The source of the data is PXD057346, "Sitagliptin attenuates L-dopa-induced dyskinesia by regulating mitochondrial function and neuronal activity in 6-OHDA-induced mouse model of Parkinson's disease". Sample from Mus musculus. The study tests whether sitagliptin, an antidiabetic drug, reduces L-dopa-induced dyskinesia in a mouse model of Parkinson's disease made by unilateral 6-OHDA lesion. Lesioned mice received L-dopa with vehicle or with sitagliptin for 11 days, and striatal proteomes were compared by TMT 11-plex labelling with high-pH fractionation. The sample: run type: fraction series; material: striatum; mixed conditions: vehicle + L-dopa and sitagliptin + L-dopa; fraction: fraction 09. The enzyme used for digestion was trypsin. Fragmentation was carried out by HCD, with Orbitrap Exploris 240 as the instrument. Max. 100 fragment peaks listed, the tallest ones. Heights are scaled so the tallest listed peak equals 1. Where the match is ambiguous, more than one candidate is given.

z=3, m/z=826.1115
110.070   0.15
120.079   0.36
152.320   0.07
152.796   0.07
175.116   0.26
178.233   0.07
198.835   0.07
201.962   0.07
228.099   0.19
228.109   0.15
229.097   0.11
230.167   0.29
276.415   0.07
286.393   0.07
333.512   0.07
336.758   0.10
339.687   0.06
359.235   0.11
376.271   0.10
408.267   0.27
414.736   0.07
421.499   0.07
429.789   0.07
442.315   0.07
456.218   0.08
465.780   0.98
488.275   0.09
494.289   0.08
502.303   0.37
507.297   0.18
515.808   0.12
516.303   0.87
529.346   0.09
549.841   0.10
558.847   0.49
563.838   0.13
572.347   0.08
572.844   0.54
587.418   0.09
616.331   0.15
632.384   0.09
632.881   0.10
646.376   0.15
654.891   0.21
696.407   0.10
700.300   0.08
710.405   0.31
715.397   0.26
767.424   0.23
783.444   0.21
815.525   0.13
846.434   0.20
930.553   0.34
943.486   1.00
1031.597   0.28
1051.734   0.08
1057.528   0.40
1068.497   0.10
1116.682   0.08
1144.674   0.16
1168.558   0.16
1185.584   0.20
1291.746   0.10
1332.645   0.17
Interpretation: [+229.1629]-K[+229.1629]IDDTIFQNPMVQEAIR
Conf.: 0.99
Precursor mass error: -17.5 ppm
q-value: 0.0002
Organism: Mus musculus
Precursor neutral mass: 2475.313 Da
Explained peaks: 175.116: y1; 359.235: y3; 488.275: y4; 616.331: y5; 715.397: y6; 846.434: y7; 943.486: y8; 1057.528: y9; 1185.584: y10; 1332.645: y11; 587.418: b1; 815.525: b3; 408.267: b3²⁺; 930.553: b4; 465.780: b4²⁺; 1031.597: b5; 516.303: b5²⁺; 1144.674: b6; 572.844: b6²⁺; 1291.746: b7; 646.376: b7²⁺; 710.405: b8²⁺; 767.424: b9²⁺; 1168.558: y10-NH3; 507.297: b5-H2O²⁺; 563.838: b6-H2O²⁺; 1116.682: a6; 229.097: internal PM; 456.218: internal PMVQ; 120.079: immonium F; 230.167: whole tag